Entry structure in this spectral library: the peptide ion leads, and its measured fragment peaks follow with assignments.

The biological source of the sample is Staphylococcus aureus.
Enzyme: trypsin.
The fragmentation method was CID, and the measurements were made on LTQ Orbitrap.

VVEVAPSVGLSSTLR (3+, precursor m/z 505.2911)
171.1495 10 a2
199.1444 20 b2
242.1503 6
288.2038 12 y2
328.1875 10 b3
338.7038 6 y6^2+
341.2193 6
358.2096 7 y7-18^2+
367.2147 9 y7^2+
367.7161 10
382.2216 13
382.7234 18
389.2516 25 y3
391.2270 5
391.7286 7
417.2505 5
419.7378 16
420.2395 22
427.2558 11 b4
440.2624 11
470.2982 5
476.2823 100 y4
487.6158 11
491.2826 6
493.6193 70
508.7914 7 y10^2+
509.2927 15
511.2924 6
519.7963 30
520.2975 78
527.2950 18
535.8060 10
541.2996 6 int(PSVGLS)
544.3098 5 y11^2+
544.8114 13
554.3068 7
554.8085 25
563.3156 91 y5
576.3349 5
585.3399 7
594.3456 12
604.8307 5
605.3323 19
614.3379 8
640.3547 6
640.8565 42
649.3605 12 y13-18^2+
649.8618 63
658.3665 16 y13^2+
658.8669 97
661.8743 7
664.3674 7 b7-18
665.3705 7
670.8796 7
676.4000 12 y6
682.3774 6 b7
683.3807 7
715.4108 5 y7-18
733.4212 25 y7
734.4241 27
781.4459 10 b8
782.4495 12
838.4672 29 b9
839.4702 44
ID confidence: 0.99

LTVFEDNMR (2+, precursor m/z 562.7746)
187.1441 5 a2
197.1285 6 b2-18
215.1391 9 b2
219.1492 2 int(VF-28)
247.1441 3 int(VF)
251.1756 3
296.1972 25 b3-18
306.1600 3 y2
420.2029 7 y3
433.2814 6 a4
455.7085 30 y7^2+
461.2764 6 b4
506.2321 4 y8^2+
535.2298 19 y4
536.6558 2
537.0582 2
540.2631 2
545.7578 2
549.8619 3
550.0618 3
550.2614 4
551.8588 3
552.2573 5
553.0668 2
553.2661 8
553.4670 9
553.6666 5
553.7691 41 precursor-18^2+
553.8685 2
555.0643 2
555.2623 6
555.4606 11
555.6611 5
555.8607 5
556.0613 2
572.3084 3 b5-18
590.3193 4 b5
624.3018 2
644.8051 3
648.8107 7
649.0591 6
651.8103 4
652.0607 3
656.5663 2
664.2726 46 y5
666.5648 2
669.8104 3
670.0602 4
670.3148 7
670.5646 8
674.3198 4
674.5691 2
675.0739 4
676.8208 3
678.0690 3
678.3173 4
698.6614 3
698.9959 3
705.3459 3 b6
734.3777 2
770.0316 3
811.3408 100 y6
910.4087 75 y7
1011.4572 5 y8
ID confidence: 0.99

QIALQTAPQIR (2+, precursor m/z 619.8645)
183.2762 3
198.0531 3
210.0258 9
230.0229 3
245.1286 4
287.5438 3
318.3835 4
329.0815 4
334.0455 4
335.0580 4
352.6903 4
367.5785 4
418.0780 6
442.9838 5
482.0463 14
494.2493 89
499.2462 5
499.5823 8
513.3141 11 y4
560.2660 7
580.0151 19
582.0126 15
583.1299 5
584.1153 8
584.3522 8 y5
586.9852 6
591.3452 5
596.0740 6
599.5772 5
601.1388 100
601.3367 10
602.0536 5
602.3464 10
602.6783 5
603.0043 29
603.0526 6
607.1027 6
610.2942 11
610.7961 11
610.8604 52 precursor-18^2+
618.1759 5
657.0900 10
659.0847 10
671.9528 6
685.3994 10 y6
691.3798 5
726.4125 5 b7
743.3695 22
813.4574 7 y7
816.3608 5
825.8734 5
833.4177 4
842.9439 5
926.5408 5 y8
987.4934 6
988.4915 6
997.5761 9 y9
1125.4794 4
ID confidence: 0.99

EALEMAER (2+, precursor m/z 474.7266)
175.1190 9 y1
178.0535 3
185.1649 10
201.0868 4 b2
201.1235 3
210.0254 5
213.1598 15
243.1340 18 int(LE)
246.1488 3
260.1972 5
264.0727 4
264.1596 10
268.1656 8
279.1341 5
281.9603 7
296.1607 21 b3-18
304.1617 31 y2
365.6823 3 y6-18^2+
368.0051 3
368.0279 4
371.0082 4
374.1760 4 int(LEM)
374.6867 21 y6^2+
375.1988 63 y3
397.2083 3
399.0023 5
402.9798 17
425.2034 61 b4-18
427.1817 3
428.2608 4
439.1025 3
443.2139 3 b4
456.1757 6
456.7162 7
457.1129 8
457.1824 16
457.9755 4
458.0953 3
465.2543 82
465.7213 44 precursor-18^2+
468.2254 3
506.2393 100 y4
538.2330 3
538.2866 3
556.2437 35 b5-18
609.2682 3
610.3217 6
611.8199 3
612.8561 3
617.2704 3 y5-18
627.2805 25 b6-18
634.3104 3
635.2817 39 y5
668.3292 5
669.3282 8
687.3186 3
688.3206 4
695.8595 3
706.4009 3
734.3567 30
735.3591 81
748.3649 12 y6
756.3227 13 b7-18
834.4286 3
ID confidence: 0.99